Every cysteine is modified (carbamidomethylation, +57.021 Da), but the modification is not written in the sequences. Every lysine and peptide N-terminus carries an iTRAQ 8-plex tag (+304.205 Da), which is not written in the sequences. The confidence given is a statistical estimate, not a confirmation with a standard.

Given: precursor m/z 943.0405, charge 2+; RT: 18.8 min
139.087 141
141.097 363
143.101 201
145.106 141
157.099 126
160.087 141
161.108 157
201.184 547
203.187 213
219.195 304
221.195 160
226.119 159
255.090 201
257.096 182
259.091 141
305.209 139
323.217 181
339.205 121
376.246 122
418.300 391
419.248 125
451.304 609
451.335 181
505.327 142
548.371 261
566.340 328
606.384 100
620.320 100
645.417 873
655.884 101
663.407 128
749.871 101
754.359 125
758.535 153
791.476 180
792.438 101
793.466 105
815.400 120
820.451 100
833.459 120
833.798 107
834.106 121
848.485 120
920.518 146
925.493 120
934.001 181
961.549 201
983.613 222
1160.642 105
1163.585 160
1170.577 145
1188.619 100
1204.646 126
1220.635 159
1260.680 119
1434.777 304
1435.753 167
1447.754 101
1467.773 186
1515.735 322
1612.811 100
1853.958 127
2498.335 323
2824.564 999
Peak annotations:
ion	m/z
y2 +DK	566.34
y4 +QV	793.47
y11	1467.77
b1 +L	418.30
b2 +S	505.33
b3 +T	606.38
b4 +G	663.41
b6 +QG	848.49
b7 +L	961.55
b11	1434.78
y8-H2O	1204.65
Best match: LSTGQGLMQVDK, 0.99
Modifications: only the fixed ones; Chemical formula: C67[13C]14H141N21[15N]2O25S; Error: +3.4 ppm; Backbone bonds with an ion: 9 of 11; Order taken from the database: Q5-G6, Q9-V10

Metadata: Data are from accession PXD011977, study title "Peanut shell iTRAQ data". Species: Arachis hypogaea. For digestion, trypsin was used. Spectrometer: TripleTOF 5600.